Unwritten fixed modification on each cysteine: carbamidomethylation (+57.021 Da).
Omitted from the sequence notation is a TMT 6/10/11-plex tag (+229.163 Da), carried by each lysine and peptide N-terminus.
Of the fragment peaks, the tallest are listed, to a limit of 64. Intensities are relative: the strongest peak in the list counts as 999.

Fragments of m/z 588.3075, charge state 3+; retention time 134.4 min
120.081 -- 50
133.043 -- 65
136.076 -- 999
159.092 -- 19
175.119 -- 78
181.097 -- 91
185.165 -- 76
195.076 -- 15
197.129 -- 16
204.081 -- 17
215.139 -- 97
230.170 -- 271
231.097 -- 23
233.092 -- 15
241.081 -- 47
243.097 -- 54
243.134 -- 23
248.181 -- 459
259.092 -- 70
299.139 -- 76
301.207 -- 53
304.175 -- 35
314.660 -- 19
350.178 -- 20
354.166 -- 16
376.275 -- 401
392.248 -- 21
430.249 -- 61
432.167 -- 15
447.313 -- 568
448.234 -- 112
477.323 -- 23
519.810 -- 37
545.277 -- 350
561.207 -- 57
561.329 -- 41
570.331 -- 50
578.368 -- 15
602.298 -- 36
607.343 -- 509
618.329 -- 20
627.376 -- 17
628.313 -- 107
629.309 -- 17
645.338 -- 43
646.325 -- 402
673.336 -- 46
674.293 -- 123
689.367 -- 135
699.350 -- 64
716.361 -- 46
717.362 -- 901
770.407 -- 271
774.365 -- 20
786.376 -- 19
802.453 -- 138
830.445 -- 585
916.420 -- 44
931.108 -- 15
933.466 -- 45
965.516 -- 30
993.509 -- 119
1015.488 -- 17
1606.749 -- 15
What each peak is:
mz,ion
376.28,y1
447.31,y2
607.34,y3
304.18,y3++
770.41,y4
933.47,y5
301.21,b1
430.25,b2
545.28,b3
646.33,b4
717.36,b5
830.45,b6
993.51,b7
628.31,b4-H2O
699.35,b5-H2O
618.33,a4
689.37,a5
802.45,a6
965.52,a7
133.04,imm C(cam)
136.08,imm Y
230.17,cleaved tag
Suggested sequence: AEDTALYYCAK
Confidence in the match: almost certain
Modifications: only the fixed ones
Chemical formula: C73[13C]8H125N15[15N]2O24S
Monoisotopic mass: 1761.9013 Da
Precursor error: -0.4 ppm
Matched intensity: 74%
Cleavages seen: 10 of 10
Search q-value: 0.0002
Order taken from the database: none

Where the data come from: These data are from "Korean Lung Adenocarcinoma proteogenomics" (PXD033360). The analysed material came from Homo sapiens. Digestion of the proteins employed trypsin. How were the spectra acquired? On Q Exactive, using HCD.